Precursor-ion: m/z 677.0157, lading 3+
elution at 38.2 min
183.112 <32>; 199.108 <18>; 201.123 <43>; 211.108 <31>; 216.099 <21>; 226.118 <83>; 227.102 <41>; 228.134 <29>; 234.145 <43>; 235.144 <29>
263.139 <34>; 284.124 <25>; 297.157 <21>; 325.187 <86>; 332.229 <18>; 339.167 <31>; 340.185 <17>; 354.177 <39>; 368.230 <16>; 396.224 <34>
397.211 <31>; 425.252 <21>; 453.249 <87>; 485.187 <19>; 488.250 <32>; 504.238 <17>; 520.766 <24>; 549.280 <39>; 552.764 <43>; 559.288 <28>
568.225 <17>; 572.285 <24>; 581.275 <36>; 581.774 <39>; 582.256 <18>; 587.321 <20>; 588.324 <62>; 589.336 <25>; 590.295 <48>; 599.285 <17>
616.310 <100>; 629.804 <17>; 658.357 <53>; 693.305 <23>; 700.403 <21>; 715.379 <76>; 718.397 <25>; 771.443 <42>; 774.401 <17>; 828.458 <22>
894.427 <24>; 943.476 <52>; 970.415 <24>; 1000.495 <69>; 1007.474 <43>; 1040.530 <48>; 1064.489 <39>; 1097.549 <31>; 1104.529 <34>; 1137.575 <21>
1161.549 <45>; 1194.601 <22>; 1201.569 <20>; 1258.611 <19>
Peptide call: (cam)-APQVYVLPPPEEEM(ox)TKK
Estimated probability: 0.65
Peak labels: 226.118 = b2, 325.187 = internal PQV, 354.177 = b3, 425.252 = a4, 453.249 = b4, 485.187 = internal PEEE, 488.250 = internal PQVY, 504.238 = y8 2+, 520.766 = y9-CH4SO 2+, 552.764 = y9 2+, 559.288 = y14 3+, 587.321 = internal PQVYV, 599.285 = b5-NH3, 616.310 = b5, 700.403 = internal PQVYVL, 715.379 = b6, 828.458 = b7, 943.476 = y8-CH4SO, 1007.474 = y8, 1040.530 = y9-CH4SO, 1104.529 = y9, 1137.575 = y10-CH4SO, 1201.569 = y10

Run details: The protein sample was treated with trypsin for digestion. Mass spectrometer: Q Exactive. Fragmentation method: HCD.